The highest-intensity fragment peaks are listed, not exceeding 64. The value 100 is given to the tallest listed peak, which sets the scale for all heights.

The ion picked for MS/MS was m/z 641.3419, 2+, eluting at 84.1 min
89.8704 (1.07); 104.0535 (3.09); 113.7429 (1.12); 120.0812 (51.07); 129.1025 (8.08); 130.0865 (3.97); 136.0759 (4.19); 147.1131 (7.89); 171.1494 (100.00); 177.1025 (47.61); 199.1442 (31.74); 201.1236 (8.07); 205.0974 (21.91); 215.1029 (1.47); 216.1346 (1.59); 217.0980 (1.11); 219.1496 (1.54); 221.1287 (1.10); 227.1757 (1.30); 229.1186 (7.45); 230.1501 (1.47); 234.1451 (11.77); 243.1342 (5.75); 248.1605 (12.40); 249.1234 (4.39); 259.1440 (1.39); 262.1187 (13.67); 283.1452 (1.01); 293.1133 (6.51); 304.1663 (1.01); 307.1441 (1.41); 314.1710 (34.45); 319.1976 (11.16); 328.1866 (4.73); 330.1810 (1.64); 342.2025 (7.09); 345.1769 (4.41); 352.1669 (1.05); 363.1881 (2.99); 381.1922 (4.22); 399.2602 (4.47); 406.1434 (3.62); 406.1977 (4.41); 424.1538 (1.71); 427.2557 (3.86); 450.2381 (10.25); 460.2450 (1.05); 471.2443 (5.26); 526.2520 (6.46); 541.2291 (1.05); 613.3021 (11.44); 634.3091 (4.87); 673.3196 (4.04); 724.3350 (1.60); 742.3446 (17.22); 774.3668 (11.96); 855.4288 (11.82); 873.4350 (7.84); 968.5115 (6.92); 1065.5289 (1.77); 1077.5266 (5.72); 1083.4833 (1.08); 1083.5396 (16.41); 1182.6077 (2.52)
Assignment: VVDLIEYMATK (confidence 99%)
Mods: none
Chemical formula: C58H96N12O18S
Calculated monoisotopic mass: 1280.6686 Da
Precursor error: +0.5 ppm
Backbone bonds with an ion: 10 of 10
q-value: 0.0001
Ion assignments: 104.05 -> immonium M; 129.10 -> y1-H2O; 130.09 -> y1-NH3; 136.08 -> immonium Y; 147.11 -> y1; 171.15 -> a2; 199.14 -> b2; 201.12 -> internal DL-CO; 215.10 -> internal VD; 227.18 -> internal LI; 229.12 -> internal DL; 230.15 -> y2-H2O; 243.13 -> internal IE; 248.16 -> y2; 293.11 -> internal EY; 314.17 -> b3; 319.20 -> y3; 328.19 -> internal VDL; 342.20 -> internal DLI; 399.26 -> a4; 406.14 -> internal EYM-H2O; 406.20 -> internal IEY; 424.15 -> internal EYM; 427.26 -> b4; 450.24 -> y4; 471.24 -> internal DLIE; 613.30 -> y5; 724.34 -> y6-H2O; 742.34 -> y6; 855.43 -> y7; 968.51 -> y8; 1065.53 -> y9-H2O; 1083.54 -> y9; 1182.61 -> y10

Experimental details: Digested with trypsin. Instrument: Q Exactive.